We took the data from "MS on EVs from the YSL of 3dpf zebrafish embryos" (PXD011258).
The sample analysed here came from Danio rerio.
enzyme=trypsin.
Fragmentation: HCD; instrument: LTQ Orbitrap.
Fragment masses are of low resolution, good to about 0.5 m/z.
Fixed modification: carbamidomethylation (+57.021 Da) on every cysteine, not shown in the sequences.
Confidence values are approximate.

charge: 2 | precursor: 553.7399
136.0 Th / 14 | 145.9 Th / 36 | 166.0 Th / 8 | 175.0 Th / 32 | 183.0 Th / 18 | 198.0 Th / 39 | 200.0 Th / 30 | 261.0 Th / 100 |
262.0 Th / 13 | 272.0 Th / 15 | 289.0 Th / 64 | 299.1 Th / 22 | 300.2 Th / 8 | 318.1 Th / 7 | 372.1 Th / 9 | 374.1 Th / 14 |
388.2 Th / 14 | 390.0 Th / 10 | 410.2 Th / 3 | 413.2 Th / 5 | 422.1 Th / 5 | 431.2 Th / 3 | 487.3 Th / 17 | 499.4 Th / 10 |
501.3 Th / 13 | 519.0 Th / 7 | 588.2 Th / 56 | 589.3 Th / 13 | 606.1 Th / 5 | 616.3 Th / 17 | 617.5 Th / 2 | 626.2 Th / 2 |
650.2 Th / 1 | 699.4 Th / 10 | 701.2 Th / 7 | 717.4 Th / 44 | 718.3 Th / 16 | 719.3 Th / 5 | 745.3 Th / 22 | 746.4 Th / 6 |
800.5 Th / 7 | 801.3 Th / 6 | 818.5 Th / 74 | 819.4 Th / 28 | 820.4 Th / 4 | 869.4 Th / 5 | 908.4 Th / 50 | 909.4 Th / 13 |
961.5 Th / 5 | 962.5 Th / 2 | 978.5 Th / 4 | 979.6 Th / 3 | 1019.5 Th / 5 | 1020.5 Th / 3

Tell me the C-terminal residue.
Arginine, symbol R.

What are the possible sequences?
SSGGDSEPTNR (high)

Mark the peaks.
175.0 is b2 or y1, 272.0 is y2-NH3 or b4-NH3, 289.0 is b4 or y2, 372.1 is y3-H2O, 390.0 is y3, 487.3 is y4, 501.3 is y10-H2O^2, 616.3 is y5, 617.5 is y5 13C, 699.4 is b8-H2O, 717.4 is b8, 718.3 is b8 13C, 818.5 is y7, 819.4 is y7 13C, 1019.5 is y10, 1020.5 is y10 13C

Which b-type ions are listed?
b8.